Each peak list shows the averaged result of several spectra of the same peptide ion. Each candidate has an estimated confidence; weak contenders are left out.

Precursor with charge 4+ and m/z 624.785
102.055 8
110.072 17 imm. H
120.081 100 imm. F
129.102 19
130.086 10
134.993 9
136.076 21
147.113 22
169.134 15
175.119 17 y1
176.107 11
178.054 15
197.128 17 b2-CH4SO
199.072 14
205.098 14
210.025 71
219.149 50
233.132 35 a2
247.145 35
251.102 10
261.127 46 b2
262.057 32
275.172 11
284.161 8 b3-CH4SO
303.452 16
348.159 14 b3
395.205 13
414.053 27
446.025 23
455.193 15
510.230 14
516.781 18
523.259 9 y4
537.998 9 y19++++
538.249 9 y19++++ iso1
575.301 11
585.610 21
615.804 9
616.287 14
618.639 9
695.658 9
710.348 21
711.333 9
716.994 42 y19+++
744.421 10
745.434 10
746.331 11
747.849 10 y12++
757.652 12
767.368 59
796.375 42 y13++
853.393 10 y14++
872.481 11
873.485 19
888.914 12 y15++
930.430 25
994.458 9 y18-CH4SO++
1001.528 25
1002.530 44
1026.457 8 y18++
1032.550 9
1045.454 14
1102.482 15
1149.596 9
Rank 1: M[Oxidation]LSPGAM[Oxidation]ANPPDRFDGFHSFNR
Conf.: high, 90%
Mods: oxidation on M1 and oxidation on M7; Molecular formula: C108H158N32O33S2; Share of listed intensity explained: 32%; Cleavages seen: 9 of 21; Stretches of unproven order: M1-L2, G5-M7, P11-H18, S19-N21

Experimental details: Biological source: Escherichia coli. Fragmented using HCD.